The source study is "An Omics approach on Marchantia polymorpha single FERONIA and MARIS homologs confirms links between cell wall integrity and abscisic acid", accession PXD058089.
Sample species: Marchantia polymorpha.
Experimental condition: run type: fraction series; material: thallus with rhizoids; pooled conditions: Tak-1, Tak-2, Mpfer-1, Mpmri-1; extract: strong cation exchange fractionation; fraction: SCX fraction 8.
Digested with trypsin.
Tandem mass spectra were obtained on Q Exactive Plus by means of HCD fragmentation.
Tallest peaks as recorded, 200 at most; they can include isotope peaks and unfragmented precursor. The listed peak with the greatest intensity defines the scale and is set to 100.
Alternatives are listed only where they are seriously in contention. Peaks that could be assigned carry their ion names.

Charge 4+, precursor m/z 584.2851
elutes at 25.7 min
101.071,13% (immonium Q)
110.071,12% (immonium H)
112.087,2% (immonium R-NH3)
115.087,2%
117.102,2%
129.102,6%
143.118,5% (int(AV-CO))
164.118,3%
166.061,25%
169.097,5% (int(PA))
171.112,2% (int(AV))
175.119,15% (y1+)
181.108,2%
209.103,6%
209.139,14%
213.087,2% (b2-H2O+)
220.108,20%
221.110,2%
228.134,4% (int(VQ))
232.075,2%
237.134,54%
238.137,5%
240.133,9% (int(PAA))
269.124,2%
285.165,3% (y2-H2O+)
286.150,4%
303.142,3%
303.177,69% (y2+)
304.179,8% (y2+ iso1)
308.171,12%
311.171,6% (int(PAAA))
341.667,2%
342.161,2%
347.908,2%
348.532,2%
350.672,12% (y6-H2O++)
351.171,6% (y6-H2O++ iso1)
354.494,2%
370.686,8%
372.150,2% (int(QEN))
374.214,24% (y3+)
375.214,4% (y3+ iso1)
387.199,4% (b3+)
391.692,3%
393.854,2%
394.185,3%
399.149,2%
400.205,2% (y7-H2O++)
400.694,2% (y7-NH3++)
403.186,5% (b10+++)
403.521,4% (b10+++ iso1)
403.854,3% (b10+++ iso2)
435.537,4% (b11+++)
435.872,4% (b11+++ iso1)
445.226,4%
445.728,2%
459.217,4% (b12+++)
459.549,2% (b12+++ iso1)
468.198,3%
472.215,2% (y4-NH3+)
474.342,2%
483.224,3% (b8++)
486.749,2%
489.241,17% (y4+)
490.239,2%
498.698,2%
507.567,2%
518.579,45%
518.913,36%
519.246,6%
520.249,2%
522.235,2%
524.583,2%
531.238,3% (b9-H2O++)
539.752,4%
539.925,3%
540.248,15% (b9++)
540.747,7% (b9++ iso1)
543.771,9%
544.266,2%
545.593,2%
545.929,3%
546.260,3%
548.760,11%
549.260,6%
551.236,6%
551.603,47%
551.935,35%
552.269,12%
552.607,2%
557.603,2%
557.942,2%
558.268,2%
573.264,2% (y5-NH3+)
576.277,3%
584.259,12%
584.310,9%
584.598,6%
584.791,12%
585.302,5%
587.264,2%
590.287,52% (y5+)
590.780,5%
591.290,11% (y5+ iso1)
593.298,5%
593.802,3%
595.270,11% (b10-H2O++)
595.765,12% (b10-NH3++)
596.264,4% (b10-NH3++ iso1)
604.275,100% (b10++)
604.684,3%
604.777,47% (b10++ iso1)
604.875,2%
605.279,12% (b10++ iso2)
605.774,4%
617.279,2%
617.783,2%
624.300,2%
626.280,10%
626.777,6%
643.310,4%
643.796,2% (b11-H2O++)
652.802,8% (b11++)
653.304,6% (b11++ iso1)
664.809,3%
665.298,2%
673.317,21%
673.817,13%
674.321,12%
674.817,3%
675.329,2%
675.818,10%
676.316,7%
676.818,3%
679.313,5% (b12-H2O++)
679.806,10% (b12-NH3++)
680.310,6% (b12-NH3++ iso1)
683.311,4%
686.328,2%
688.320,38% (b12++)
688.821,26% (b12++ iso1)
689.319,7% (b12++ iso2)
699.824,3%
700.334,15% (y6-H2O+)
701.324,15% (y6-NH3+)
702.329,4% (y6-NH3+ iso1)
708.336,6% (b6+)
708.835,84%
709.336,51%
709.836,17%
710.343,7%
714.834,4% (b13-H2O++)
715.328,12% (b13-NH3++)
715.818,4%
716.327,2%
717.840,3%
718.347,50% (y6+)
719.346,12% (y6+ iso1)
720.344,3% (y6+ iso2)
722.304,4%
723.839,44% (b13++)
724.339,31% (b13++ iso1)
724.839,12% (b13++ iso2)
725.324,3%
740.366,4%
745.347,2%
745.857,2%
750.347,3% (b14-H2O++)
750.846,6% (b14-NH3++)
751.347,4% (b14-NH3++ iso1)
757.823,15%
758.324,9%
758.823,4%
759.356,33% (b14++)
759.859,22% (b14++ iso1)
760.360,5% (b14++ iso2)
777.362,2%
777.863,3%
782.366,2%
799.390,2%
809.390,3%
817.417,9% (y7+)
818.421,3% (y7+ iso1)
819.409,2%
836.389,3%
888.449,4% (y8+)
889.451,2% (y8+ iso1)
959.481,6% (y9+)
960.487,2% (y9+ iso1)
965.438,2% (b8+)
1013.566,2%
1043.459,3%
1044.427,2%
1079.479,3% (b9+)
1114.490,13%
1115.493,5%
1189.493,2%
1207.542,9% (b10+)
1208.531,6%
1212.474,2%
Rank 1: ETRPSHQENQPAAAVQTDAQR
Chance of being right: 0.99
Modified residues: none; Molecular formula: C94H152N34O36; Monoisotopic mass: 2333.1108 Da; Precursor mass error: +0.2 ppm; Bonds covered: 15 of 20; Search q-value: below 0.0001